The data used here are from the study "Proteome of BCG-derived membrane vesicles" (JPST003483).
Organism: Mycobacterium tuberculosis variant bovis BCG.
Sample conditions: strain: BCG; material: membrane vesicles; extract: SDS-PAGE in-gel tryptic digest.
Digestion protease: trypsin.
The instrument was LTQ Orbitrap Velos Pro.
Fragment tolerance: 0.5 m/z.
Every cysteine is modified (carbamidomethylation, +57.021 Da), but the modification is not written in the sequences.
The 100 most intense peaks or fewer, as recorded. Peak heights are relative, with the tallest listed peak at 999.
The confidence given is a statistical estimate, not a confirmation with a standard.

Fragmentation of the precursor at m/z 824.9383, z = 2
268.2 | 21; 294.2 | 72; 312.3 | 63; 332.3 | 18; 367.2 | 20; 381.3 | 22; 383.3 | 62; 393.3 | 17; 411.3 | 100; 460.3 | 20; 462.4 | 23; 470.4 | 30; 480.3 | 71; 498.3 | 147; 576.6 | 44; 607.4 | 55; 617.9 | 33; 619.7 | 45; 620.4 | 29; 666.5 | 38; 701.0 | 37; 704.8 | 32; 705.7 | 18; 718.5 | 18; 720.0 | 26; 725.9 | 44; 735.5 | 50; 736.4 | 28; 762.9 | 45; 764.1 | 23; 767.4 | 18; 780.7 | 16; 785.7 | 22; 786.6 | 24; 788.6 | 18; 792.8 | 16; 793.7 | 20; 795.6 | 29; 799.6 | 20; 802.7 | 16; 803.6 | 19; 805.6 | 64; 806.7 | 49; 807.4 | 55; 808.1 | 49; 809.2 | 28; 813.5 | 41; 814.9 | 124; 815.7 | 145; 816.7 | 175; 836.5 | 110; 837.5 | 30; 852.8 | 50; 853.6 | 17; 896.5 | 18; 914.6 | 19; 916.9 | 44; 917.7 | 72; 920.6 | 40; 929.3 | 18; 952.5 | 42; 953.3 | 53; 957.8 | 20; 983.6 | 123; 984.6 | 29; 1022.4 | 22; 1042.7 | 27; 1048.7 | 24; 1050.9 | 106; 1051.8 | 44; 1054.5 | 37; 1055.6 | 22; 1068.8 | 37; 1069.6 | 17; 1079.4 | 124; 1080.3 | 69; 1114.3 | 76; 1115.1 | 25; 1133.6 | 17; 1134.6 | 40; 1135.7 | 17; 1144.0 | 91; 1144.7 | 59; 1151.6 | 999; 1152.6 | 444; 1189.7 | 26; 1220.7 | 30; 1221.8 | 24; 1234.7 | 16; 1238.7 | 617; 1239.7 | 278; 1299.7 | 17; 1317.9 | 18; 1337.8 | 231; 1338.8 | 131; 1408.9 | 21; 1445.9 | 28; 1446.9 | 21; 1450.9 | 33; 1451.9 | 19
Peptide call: PTIVSPAFTQFQQGK
Chance of being right: 99%
Modified residues: none | Elemental formula: C76H117N19O22 | Explained intensity: 65% | Bonds covered: 12 of 14 | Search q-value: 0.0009 | From protein: UPF0182 protein Rv3193c (Rv3193c, P9WFL3) | Position in protein: 373-387 | Species: Mycobacterium tuberculosis | Measured neutral mass: 1647.862 Da | Termini: one end was not made by the enzyme | Order not shown by the fragments: P1-T2, G14-K15
Matched peaks: 294.2 [b3-H2O] | 312.3 [b3] | 332.3 [y3] | 383.3 [a4] | 393.3 [b4-H2O] | 411.3 [b4] | 460.3 [y4] | 470.4 [a5] | 480.3 [b5-H2O] | 498.3 [b5] | 607.4 [y5] | 666.5 [b7] | 735.5 [y6] | 736.4 [y6 iso1] | 795.6 [b8-H2O] | 813.5 [b8] | 815.7 [precursor-H2O^2+] | 836.5 [y7] | 837.5 [y7 iso1] | 896.5 [b9-H2O] | 914.6 [b9] | 983.6 [y8] | 984.6 [y8 iso1] | 1042.7 [b10] | 1054.5 [y9] | 1055.6 [y9 iso1] | 1133.6 [y10-H2O] | 1134.6 [y10-NH3] | 1135.7 [y10-NH3 iso1] | 1151.6 [y10] | 1152.6 [y10 iso1] | 1189.7 [b11] | 1220.7 [y11-H2O] | 1221.8 [y11-H2O iso1] | 1238.7 [y11] | 1239.7 [y11 iso1] | 1299.7 [b12-H2O] | 1337.8 [y12] | 1338.8 [y12 iso1] | 1445.9 [b13] | 1446.9 [b13 iso1] | 1450.9 [y13] | 1451.9 [y13 iso1]